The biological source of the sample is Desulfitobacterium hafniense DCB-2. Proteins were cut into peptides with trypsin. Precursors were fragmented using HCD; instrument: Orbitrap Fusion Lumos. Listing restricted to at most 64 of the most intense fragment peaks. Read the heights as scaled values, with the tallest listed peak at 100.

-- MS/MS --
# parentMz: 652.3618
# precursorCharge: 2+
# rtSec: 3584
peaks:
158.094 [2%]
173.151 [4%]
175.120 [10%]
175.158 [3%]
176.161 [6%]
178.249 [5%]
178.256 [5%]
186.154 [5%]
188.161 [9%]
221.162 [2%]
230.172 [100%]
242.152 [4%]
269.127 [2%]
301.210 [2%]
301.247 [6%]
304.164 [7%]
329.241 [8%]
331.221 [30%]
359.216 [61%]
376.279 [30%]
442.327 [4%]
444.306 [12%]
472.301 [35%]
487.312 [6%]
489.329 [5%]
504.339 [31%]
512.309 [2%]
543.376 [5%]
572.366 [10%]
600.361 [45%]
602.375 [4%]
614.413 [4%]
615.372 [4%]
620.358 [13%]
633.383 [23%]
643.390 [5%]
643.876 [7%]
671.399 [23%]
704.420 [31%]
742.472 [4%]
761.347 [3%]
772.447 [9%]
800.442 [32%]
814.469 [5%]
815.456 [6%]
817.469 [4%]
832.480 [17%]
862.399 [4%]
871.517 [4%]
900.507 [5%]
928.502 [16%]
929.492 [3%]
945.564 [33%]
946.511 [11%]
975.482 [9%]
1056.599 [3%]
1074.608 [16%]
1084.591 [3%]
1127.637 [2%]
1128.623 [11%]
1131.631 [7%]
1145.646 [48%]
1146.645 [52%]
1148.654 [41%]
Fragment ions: y1 175.120 | y2 304.164 | y6 761.347 | y7 862.399 | y8 975.482 | b1 329.241 | b2 442.327 | b3 543.376 | b4 614.413 | b5 742.472 | b6 871.517 | y1-NH3 158.094 | a1 301.247 | cleaved tag 230.172
Putative peptide: [TMT6plex]-VITAQEEER
Estimated confidence: fairly high
Other possibilities: none in contention
PTMs: a TMT 6/10/11-plex tag on the N-terminus; Calculated monoisotopic mass: 1302.6982 Da; Mass error: +8.3 ppm; Share of listed intensity explained: 18%; Cleavages seen: 8 of 8; Species: Desulfitobacterium hafniense; Precursor neutral mass: 1302.709 Da; Order taken from the database: none